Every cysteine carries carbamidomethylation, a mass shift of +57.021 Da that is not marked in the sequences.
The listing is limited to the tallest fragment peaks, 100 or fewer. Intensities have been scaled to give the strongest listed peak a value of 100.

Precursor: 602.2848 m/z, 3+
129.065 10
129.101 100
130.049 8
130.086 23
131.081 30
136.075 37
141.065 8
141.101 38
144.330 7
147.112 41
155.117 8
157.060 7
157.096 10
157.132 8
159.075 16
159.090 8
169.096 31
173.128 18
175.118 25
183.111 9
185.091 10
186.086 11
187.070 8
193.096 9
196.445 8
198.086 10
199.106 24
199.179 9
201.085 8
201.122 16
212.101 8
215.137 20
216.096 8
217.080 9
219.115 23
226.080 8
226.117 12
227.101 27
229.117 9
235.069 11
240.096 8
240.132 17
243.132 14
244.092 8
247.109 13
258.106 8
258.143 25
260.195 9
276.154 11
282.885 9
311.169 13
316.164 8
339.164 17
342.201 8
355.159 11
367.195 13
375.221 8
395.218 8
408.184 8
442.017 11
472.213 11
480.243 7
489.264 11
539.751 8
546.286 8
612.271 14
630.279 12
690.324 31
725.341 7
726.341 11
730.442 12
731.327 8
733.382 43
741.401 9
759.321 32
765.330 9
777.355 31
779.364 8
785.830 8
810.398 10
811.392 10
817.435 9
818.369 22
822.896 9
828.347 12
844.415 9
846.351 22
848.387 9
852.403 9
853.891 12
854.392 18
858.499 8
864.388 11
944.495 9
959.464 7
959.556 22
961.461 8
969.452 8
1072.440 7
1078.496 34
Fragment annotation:
  147.112 y1+ +K
  489.264 y5+
  733.382 y7+ +PF
  367.195 y7++
  480.243 y9++ +PE
  472.213 b4+
  630.279 b6+ +GT
  759.321 b7+ +E
  846.351 b8+ +S
  1072.440 b10+ +PE
  129.101 y1-H2O+
  130.086 y1-NH3+
  201.122 y2-NH3+
  844.415 y8-H2O+
  612.271 b6-H2O+
  828.347 b8-H2O+
  785.830 b15-NH3++
  731.327 a7+
Hits:
1. READGTESPEPFAAEAK: strong
Molecular formula: C76H117N21O30
Error: +2.8 ppm
Explained intensity: 27%
Protein's organism: Sparus aurata
Neutral mass: 1803.833 Da
Residues whose order the peaks leave open: R1-D4, G5-T6, P9-E10, P11-F12, A13-A16

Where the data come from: organism=Sparus aurata. Sample conditions: material: skin mucus; treatment: repeated net-handling. Protein cleavage by trypsin. Instrument of acquisition: Q Exactive.